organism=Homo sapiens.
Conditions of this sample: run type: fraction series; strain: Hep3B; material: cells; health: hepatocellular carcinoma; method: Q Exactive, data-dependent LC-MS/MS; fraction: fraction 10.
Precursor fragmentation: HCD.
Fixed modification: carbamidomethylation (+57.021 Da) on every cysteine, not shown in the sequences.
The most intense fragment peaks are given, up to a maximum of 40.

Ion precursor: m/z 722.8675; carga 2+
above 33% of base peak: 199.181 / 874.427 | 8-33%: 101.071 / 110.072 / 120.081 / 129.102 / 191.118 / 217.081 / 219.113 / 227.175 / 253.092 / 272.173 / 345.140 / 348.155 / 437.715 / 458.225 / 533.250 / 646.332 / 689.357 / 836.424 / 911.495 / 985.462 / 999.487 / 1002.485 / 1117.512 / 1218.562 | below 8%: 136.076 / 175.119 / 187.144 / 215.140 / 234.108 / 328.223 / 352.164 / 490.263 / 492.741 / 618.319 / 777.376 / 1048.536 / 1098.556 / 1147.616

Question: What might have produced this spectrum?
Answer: ILTDQPMICTPR, 0.99

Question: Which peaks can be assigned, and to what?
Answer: 874.427 y7, 199.181 a2, 1218.562 y10, 227.175 b2, 1002.485 y8, 533.250 y4, 1117.512 y9, 272.173 y2, 101.071 Imm-Q, 345.140 int TDQ, 985.462 y8-17, 458.225 int LTDQ, 217.081 int TD, 646.332 y5, 437.715 y7^2, 777.376 y6, 215.140 int LT, 175.119 y1, 328.223 b3, 492.741 y8-18^2, 187.144 int LT-28
Likely interfering peptide: FAEVYFAQSQQK, charge 2, m/z 723.36; its peaks: 219.113 b2, 348.155 b3, 490.263 y4, 618.319 y5, 689.357 y6, 836.424 y7, 999.487 y8, 1098.556 y9